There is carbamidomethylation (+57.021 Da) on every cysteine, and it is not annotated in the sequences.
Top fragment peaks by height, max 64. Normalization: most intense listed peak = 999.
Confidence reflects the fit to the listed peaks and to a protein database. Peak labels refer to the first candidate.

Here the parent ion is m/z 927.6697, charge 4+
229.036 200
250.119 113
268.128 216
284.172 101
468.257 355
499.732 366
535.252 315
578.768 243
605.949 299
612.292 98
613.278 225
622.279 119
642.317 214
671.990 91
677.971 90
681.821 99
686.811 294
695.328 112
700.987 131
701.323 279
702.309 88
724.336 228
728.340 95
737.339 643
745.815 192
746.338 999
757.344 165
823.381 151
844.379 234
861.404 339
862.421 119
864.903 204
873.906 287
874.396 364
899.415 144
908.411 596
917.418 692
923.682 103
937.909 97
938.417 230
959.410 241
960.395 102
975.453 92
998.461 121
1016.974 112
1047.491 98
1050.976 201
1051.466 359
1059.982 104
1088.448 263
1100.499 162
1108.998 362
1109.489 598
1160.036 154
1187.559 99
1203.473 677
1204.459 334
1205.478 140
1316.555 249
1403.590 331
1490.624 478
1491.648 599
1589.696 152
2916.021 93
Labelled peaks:
m/z 284.172: y_2 +HK
m/z 468.257: y_4 +PS
m/z 642.317: y_6 +SS
m/z 757.344: y_7 +D
m/z 844.379: y_8 +S
m/z 959.410: y_9 +D
m/z 1088.448: y_10 +E
m/z 1203.473: y_11 +D
m/z 1316.555: y_12 +L
m/z 1403.590: y_13 +S
m/z 702.309: y_13^2
m/z 1490.624: y_14 +S
m/z 745.815: y_14^2
m/z 1589.696: y_15 +V
m/z 937.909: y_18^2 +PTS
m/z 1108.998: y_22^2
m/z 861.404: b_9
m/z 998.461: b_10 +H
m/z 499.732: b_10^2
m/z 535.252: b_11^2 +A
m/z 578.768: b_12^2 +S
m/z 622.279: b_13^2 +S
m/z 746.338: b_15^2 +FT
m/z 823.381: b_17^2 +PG
m/z 873.906: b_18^2 +T
m/z 917.418: b_19^2 +S
m/z 677.971: b_21^3 +PT
m/z 1059.982: b_22^2 +S
m/z 613.278: b_13-H2O^2
m/z 686.811: b_14-H2O^2
m/z 737.339: b_15-H2O^2
m/z 864.903: b_18-H2O^2
m/z 908.411: b_19-H2O^2
m/z 1050.976: b_22-H2O^2
m/z 1051.466: b_22-NH3^2
m/z 1100.499: b_23-H2O^2
m/z 1187.559: b_25-H2O^2
Possible sequences: {"SRGEGSSSLHASSFTPGTSPTSVSSLDEDSDSSPSHK": "confident, 99%"}
Modified residues: none | Precursor error: +0.8 ppm | Bond coverage: 22 of 36 | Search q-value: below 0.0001 | Protein match: Protein piccolo (PCLO, Q9Y6V0) | Protein positions: 1712-1748

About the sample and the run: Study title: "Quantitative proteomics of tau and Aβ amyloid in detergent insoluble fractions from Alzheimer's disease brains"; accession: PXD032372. The sample was sourced from Homo sapiens. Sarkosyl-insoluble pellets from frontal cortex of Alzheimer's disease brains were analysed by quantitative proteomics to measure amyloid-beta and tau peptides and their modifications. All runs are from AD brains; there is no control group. The sample: material: frontal cortex; clinical group: Alzheimer's disease. The peptides come from proteins digested with trypsin. Fragmentation was carried out by HCD, with Orbitrap Eclipse as the instrument.